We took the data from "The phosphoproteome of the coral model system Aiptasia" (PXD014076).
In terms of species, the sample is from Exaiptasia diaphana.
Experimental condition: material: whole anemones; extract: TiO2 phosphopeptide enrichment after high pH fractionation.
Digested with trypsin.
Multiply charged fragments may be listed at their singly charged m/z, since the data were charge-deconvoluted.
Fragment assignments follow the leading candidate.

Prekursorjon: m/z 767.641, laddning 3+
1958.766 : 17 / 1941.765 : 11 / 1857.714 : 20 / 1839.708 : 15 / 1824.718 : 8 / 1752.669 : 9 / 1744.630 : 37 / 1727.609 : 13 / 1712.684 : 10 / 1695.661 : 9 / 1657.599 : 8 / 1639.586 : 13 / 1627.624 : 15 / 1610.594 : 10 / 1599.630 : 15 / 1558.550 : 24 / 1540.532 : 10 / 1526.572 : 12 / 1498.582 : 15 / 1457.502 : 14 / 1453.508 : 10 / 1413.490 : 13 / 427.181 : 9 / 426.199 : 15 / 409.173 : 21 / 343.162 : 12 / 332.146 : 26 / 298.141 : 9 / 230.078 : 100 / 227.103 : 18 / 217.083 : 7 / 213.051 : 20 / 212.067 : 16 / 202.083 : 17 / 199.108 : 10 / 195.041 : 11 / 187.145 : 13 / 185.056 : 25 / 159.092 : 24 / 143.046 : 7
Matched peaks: 159.092 (W immonium), 199.108 (PE-CO internal), 202.083 (a2), 212.067 (b2-H2O), 213.051 (b2-NH3), 217.083 (y2-H2O), 227.103 (PE internal), 230.078 (b2), 332.146 (y3), 343.162 (b3), 426.199 (b4-H2O), 427.181 (b4-NH3), 1457.502 (y12), 1540.532 (y13-H2O), 1558.550 (y13), 1727.609 (y14-NH3), 1744.630 (y14), 1839.708 (y15-H2O), 1857.714 (y15), 1958.766 (y16)
Match: DNLTLWTSEQEQDNQEPES + a calcium ion in place of two protons (+37.947 Da) (site open) - 40%